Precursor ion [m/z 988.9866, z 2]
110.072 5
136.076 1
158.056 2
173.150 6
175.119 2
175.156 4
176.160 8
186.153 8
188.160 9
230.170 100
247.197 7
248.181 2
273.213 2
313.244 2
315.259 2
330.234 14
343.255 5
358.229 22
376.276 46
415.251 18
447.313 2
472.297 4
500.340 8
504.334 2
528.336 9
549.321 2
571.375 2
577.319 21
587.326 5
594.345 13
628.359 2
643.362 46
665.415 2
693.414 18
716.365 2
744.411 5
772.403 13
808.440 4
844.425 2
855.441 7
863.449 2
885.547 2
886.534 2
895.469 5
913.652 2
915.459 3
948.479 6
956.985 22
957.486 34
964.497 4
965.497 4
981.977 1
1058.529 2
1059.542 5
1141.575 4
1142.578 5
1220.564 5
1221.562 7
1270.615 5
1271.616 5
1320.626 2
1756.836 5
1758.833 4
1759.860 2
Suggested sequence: (tmt)-QGLDEM(ox)YSDVW(diox)K(tmt)
P(correct): 90%
Modifications: a TMT 6/10/11-plex tag on the N-terminus, oxidation on M6, dioxidation on W11 and a TMT 6/10/11-plex tag on K12 | Formula: C81[13C]8H135N17[15N]2O29S | Calculated monoisotopic mass: 1975.9603 Da | Mass error: -0.8 ppm | Matched intensity: 77% | Backbone bonds with an ion: 11 of 11 | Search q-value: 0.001 | Measured neutral mass: 1975.959 Da | Residues whose order the peaks leave open: none
Peak identities:
| m/z | ion |
|---|---|
| 136.076 | imm(Y) |
| 230.170 | tag ion |
| 330.234 | a1+ |
| 358.229 | b1+ |
| 376.276 | y1+ |
| 415.251 | b2+ |
| 500.340 | a3+ |
| 528.336 | b3+ |
| 577.319 | y2-NH3+ |
| 594.345 | y2+ |
| 643.362 | b4+ |
| 693.414 | y3+ |
| 744.411 | a5+ |
| 772.403 | b5+ |
| 808.440 | y4+ |
| 855.441 | b6-CH4SO+ |
| 895.469 | y5+ |
| 956.985 | precursor-CH4SO++ |
| 957.486 | precursor-CH4SO++ isotope |
| 1058.529 | y6+ |
| 1141.575 | y7-CH4SO+ |
| 1142.578 | y7-CH4SO+ isotope |
| 1220.564 | b9-CH4SO+ |
| 1221.562 | b9-CH4SO+ isotope |
| 1270.615 | y8-CH4SO+ |
| 1271.616 | y8-CH4SO+ isotope |

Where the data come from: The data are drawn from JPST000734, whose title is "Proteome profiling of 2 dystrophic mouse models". The sample analysed here came from Mus musculus. Sample details: strain: C57BL/6 background; material: tibialis anterior muscle; health: mixed: healthy and Duchenne muscular dystrophy models; time: 80 weeks of age; multiplexed genotypes: wild type, mdx, mdx52 (3 mice each); fraction: IEF fraction 20. The digest was prepared with trypsin. Spectra were acquired by HCD fragmentation; the instrument was Q Exactive.